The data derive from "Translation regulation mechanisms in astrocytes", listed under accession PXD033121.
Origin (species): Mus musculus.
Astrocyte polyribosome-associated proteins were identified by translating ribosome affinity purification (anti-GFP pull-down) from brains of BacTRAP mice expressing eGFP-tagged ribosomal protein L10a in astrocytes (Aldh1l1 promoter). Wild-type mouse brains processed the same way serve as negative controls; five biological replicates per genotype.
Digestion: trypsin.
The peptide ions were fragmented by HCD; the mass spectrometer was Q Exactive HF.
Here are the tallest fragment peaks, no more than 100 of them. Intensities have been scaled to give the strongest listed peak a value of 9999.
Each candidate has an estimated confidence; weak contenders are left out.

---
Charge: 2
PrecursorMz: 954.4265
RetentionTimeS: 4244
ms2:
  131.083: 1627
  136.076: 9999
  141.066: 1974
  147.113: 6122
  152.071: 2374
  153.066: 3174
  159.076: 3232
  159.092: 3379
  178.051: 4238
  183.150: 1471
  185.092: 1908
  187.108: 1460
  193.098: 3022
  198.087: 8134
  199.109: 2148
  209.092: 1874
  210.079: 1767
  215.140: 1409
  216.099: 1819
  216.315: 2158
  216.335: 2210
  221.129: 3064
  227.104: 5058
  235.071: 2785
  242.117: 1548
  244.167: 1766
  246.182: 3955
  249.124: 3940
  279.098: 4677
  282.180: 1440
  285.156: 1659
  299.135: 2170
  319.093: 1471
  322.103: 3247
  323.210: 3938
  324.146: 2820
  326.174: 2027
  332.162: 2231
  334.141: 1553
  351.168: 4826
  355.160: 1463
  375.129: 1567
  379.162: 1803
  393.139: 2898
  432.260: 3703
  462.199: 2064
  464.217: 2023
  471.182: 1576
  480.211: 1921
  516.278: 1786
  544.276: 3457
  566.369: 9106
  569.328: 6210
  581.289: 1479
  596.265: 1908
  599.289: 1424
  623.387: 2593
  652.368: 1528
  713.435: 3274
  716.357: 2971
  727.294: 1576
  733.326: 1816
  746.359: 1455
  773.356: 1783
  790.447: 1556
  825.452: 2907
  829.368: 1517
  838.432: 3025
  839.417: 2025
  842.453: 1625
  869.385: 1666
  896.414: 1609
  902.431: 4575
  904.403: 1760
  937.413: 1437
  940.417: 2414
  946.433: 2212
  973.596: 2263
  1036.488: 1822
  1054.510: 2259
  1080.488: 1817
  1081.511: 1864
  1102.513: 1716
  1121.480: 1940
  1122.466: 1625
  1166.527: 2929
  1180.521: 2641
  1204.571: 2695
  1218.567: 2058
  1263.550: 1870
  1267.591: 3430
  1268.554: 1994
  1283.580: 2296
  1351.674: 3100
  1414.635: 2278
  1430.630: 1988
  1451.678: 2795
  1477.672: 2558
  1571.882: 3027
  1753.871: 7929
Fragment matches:
  131.083 a2
  136.076 imm(Y)
  141.066 b2-18
  147.113 y1
  159.076 b2
  159.092 imm(W)
  198.087 b3-18
  216.099 b3
  246.182 y2
  351.168 a4
  379.162 b4
  432.260 y3
  462.199 b5-18
  471.182 int. WM(+15.99)H
  480.211 b5
  569.328 y4
  716.357 y5
  902.431 y6
  1180.521 y8
  1263.550 y9-18
Top hit: ASGYTFTDYWM(+15.99)HWVK
Match probability: 0.99
Molecular formula: C91H118N20O24S | Theoretical neutral mass: 1906.8349 Da | Precursor mass error: +1.9 ppm | Intensity explained: 28% | Order taken from the database: A1-S2, F6-T7, D8-Y9